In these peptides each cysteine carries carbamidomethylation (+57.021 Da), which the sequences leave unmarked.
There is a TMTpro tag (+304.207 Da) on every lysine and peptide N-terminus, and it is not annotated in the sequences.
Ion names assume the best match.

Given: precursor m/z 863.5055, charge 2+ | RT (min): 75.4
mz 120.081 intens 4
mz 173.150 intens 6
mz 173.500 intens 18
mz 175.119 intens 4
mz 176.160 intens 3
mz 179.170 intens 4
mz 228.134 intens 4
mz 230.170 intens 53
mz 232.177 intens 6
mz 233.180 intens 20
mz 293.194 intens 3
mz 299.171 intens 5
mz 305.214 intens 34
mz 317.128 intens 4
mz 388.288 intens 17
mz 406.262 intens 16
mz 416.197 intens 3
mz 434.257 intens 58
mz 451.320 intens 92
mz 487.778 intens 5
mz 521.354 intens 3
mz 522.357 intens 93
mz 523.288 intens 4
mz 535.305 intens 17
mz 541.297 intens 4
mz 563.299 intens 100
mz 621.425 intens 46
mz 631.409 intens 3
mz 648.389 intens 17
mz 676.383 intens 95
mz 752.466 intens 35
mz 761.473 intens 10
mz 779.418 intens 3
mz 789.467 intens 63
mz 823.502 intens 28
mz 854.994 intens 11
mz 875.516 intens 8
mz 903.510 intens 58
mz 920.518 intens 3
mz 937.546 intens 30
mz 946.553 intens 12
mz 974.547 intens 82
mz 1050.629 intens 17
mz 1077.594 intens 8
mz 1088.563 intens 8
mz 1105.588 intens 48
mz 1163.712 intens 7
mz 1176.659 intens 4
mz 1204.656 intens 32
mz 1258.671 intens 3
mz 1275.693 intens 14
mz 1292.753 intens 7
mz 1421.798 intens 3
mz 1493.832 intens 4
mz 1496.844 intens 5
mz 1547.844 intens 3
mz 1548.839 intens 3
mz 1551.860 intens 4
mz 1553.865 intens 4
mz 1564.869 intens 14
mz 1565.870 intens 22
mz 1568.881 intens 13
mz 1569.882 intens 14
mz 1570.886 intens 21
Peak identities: 451.32 y1; 522.36 y2; 621.43 y3; 752.47 y4; 823.50 y5; 937.55 y6; 1050.63 y7; 1163.71 y8; 1292.75 y9; 434.26 b1; 563.30 b2; 676.38 b3; 789.47 b4; 903.51 b5; 974.55 b6; 1105.59 b7; 1204.66 b8; 1275.69 b9; 920.52 y6-NH3; 1088.56 b7-NH3; 1258.67 b9-NH3; 406.26 a1; 535.31 a2; 648.39 a3; 761.47 a4; 875.52 a5; 946.55 a6; 1077.59 a7; 1176.66 a8; 854.99 parent-NH3++; 228.13 internal LN; 299.17 internal LNA; 317.13 internal NAM; 416.20 internal NAMV; 305.21 cleaved tag
Assignment: EELLNAMVAK
Estimated confidence: firm
Modified residues: only the fixed ones | Chemical formula: C64[13C]14H134N14[15N]4O22S | Theoretical neutral mass: 1724.9992 Da | Bonds covered: 9 of 9 | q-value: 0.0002 | Species: Rattus norvegicus | Precursor neutral mass: 1724.996 Da | Residues whose order the peaks leave open: none

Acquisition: Species of origin: Rattus norvegicus. Experimental condition: material: whole brain. The proteins had been digested by trypsin. Instrument = Orbitrap Fusion; fragmentation = HCD.